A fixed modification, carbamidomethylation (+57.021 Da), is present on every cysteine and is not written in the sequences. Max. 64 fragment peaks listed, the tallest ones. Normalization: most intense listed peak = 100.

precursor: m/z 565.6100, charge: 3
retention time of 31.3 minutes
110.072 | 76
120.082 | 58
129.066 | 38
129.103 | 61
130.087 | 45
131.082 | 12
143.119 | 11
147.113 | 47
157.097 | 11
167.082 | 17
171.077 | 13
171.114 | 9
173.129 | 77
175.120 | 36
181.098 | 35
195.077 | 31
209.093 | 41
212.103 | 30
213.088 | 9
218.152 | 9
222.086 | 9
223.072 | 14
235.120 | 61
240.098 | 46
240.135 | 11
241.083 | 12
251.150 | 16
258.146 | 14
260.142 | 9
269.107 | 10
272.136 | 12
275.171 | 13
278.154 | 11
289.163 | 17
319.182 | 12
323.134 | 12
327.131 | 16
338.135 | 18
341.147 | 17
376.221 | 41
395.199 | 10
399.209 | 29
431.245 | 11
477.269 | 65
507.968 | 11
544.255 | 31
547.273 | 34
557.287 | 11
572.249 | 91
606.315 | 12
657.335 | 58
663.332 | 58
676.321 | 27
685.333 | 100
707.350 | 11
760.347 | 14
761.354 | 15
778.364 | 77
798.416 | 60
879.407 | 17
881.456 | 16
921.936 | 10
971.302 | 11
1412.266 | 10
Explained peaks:
110.07 immonium H
129.10 y1-H2O
130.09 y1-NH3
147.11 y1
209.09 b2-H2O
235.12 internal PH
251.15 internal HL
258.15 y2-NH3
275.17 y2
338.14 b3-H2O
376.22 y3
477.27 y4
572.25 b5-H2O
606.32 y5
663.33 y6
685.33 b6-H2O
760.35 y7-H2O
778.36 y7
798.42 b7-H2O
879.41 y8
Proposed sequence: EPEPHLLTN[Deamidated]GETTQK (prob. 0.90)
Molecular formula: C72H115N19O28
Calculated monoisotopic mass: 1693.8159 Da
Cleavages seen: 8 of 14
Protein: Drebrin (DBN1, Q16643)

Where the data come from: The biological material was derived from Homo sapiens. The fragmentation method was HCD.